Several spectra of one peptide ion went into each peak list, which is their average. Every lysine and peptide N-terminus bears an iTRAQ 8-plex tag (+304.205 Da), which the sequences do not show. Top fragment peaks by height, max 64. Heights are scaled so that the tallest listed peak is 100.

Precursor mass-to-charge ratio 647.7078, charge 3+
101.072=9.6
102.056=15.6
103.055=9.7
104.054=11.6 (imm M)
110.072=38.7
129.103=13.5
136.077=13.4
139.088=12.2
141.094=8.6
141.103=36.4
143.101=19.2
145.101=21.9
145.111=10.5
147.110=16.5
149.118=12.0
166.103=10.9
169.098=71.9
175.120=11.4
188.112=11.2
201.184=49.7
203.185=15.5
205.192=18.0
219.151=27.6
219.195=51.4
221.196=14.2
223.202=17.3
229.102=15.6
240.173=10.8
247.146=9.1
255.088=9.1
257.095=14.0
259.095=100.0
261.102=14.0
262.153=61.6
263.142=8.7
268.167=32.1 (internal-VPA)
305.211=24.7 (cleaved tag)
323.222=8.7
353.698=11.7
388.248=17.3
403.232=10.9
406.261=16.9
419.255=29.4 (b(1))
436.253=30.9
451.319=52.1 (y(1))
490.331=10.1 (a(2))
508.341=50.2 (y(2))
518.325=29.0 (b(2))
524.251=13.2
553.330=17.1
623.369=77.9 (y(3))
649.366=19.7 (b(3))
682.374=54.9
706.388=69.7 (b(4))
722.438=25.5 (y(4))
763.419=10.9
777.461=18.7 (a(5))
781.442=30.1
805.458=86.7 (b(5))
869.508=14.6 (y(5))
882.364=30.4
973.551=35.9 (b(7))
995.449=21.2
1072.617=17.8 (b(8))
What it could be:
1. NVMGVPAVFVN[Deamidated]GK	99%
Elemental formula: C74[13C]14H145N21[15N]2O23S | Calculated monoisotopic mass: 1940.1015 Da | Matched intensity: 36% | Cleavages seen: 11 of 12 | Protein match: Alkyl hydroperoxide reductase subunit F (ahpF, P35340) | Taxon: Escherichia coli

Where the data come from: Species sampled: Escherichia coli. Fragmented by HCD.